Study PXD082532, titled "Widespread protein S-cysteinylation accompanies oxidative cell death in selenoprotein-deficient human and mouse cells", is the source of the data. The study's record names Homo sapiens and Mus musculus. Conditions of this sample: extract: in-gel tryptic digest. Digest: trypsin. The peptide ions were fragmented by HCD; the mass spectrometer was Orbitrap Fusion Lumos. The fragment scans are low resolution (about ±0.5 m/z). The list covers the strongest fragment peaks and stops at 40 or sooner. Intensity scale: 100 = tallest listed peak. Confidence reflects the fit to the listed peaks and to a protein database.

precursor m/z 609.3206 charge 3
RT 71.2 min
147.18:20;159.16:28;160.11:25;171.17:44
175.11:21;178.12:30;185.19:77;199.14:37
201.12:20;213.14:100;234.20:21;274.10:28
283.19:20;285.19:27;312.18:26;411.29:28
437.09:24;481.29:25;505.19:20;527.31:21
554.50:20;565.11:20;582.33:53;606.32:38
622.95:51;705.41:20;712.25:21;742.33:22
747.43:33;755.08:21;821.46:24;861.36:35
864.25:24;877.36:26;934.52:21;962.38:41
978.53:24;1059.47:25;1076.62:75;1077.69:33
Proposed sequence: VIVVGNPANTNC(nem)LTASK
Confidence: near certain, 99%
Competing matches: none
Modified residues: N-ethylmaleimide on C12
Theoretical neutral mass: 1824.9404 Da
Error: -0.2 ppm
Explained intensity: 51%
Precursor neutral mass: 1824.940 Da
Explained peaks:
147.18  y1 +K
234.20  y2 +S
747.43  y6
861.36  y7 +N
962.38  y8 +T
1076.62  y9 +N
622.95  y11(2+) +PA
864.25  y16(2+)
213.14  b2 +VI
312.18  b3 +V
411.29  b4 +V
582.33  b6 +GN
1059.47  y9-17
185.19  a2
1077.69  y9 isotope